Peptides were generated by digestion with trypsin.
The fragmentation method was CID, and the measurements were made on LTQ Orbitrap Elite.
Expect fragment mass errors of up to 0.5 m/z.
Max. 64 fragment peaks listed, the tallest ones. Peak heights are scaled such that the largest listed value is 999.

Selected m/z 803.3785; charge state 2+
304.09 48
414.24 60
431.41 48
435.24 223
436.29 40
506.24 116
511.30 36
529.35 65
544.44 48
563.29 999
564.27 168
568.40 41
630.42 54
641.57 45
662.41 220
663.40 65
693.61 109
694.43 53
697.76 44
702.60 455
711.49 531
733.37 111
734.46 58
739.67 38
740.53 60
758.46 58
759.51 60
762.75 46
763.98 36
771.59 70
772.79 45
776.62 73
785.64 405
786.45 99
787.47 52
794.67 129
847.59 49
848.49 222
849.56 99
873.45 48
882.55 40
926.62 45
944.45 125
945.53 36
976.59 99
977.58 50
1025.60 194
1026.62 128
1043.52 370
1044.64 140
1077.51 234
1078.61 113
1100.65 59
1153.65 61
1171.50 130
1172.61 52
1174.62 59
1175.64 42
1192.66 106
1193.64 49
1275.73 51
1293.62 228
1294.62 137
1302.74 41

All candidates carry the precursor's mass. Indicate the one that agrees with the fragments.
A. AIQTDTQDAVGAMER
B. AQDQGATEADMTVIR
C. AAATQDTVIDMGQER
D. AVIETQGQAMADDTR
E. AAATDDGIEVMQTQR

It's A: AIQTDTQDAVGAMER. Matched fragment ions of the b and y series: 22 for A, 1 for B, 5 for C, 3 for D and 2 for E.

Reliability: firm
What each peak is:
mz,ion
563.29,y5
711.49,y13 2+
702.60,y13-H2O 2+
1043.52,b10
1077.51,y10
1293.62,y12
435.24,y3
848.49,y8
662.41,y6
1025.60,b10-H2O
564.27,y5 13C
1044.64,b10 13C
1294.62,y12 13C
1171.50,b12
794.67,precursor-H2O 2+
1026.62,b10-H2O 13C
944.45,b9
506.24,y4
1078.61,y10 13C
733.37,y7
1192.66,y11
849.56,y8 13C
976.59,y9
663.40,y6 13C
529.35,b5
1153.65,b12-H2O
414.24,b4
1100.65,b11
1174.62,y11-H2O
758.46,b7
734.46,y7 13C
630.42,b6
1172.61,b12 13C
977.58,y9 13C
1193.64,y11 13C
873.45,b8
304.09,y2
1175.64,y11-H2O 13C
1302.74,b13
436.29,y3 13C
945.53,b9 13C
511.30,b5-H2O